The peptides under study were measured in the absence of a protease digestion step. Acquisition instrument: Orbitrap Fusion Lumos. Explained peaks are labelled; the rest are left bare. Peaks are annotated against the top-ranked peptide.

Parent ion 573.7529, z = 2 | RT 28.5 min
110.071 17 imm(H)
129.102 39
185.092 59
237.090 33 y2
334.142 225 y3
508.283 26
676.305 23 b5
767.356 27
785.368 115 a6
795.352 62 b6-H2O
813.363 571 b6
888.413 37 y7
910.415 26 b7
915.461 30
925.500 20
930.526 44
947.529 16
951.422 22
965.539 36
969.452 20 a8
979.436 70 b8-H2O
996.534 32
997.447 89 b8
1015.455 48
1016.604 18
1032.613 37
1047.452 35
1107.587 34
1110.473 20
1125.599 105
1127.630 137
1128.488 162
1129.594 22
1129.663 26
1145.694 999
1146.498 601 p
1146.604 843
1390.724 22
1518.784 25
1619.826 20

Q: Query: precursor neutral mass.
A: 1145.491 Da, the result of (m/z minus 1.00728) times 2.

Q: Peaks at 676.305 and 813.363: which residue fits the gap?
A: Gap 137.058: histidine (H), residue mass 137.059.

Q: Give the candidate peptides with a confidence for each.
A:
1) EENRFHPSM, very high, 99%

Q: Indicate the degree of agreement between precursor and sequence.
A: Theoretical m/z = 573.7535, thus error = -1.0 ppm.